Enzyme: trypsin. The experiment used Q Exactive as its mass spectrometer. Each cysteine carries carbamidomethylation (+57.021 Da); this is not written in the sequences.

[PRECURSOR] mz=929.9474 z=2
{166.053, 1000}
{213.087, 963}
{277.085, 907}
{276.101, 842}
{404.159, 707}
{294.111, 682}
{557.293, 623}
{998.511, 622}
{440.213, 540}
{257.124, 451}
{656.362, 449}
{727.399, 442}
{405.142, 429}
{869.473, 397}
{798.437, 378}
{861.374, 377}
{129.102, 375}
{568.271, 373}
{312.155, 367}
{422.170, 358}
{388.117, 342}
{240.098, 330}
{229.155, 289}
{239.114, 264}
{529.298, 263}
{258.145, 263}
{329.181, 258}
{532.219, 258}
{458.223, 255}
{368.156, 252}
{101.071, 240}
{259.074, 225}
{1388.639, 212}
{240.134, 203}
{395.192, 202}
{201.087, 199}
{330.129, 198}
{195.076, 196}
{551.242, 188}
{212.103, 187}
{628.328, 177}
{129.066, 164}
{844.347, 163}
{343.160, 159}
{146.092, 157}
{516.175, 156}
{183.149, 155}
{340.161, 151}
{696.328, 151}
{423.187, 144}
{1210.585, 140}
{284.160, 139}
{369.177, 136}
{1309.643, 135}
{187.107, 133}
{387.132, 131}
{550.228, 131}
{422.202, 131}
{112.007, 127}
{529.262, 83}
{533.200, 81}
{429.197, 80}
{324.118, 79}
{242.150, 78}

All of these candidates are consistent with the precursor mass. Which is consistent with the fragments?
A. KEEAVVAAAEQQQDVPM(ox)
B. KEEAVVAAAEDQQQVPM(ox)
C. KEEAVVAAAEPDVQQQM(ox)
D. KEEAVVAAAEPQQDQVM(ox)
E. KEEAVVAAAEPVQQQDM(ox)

Answer: C (KEEAVVAAAEPDVQQQM(ox)). Matched b and y ion counts: 10 for A, 10 for B, 14 for C, 10 for D and 10 for E.

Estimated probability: 99%
Ion assignments:
mz,ion
101.071,Imm-Q
166.053,y1
201.087,int(EA)
213.087,int(PD)
240.134,b2-H2O
242.150,int(VAA)
257.124,int(QQ)
258.145,b2
276.101,y2-H2O
277.085,y2-NH3
294.111,y2
312.155,int(PDV)
330.129,int(EEA)
343.160,int(DVQ)
369.177,b3-H2O
404.159,y3-H2O
405.142,y3-NH3
422.170,y3
429.197,int(EEAV)
440.213,b4-H2O
458.223,b4
529.298,a5
532.219,y4-H2O
533.200,y4-NH3
550.228,y4
557.293,b5
568.271,int(PDVQQ)
656.362,b6
696.328,int(PDVQQQ)
727.399,b7
798.437,b8
844.347,y7-NH3
861.374,y7
869.473,b9
998.511,b10
1210.585,b12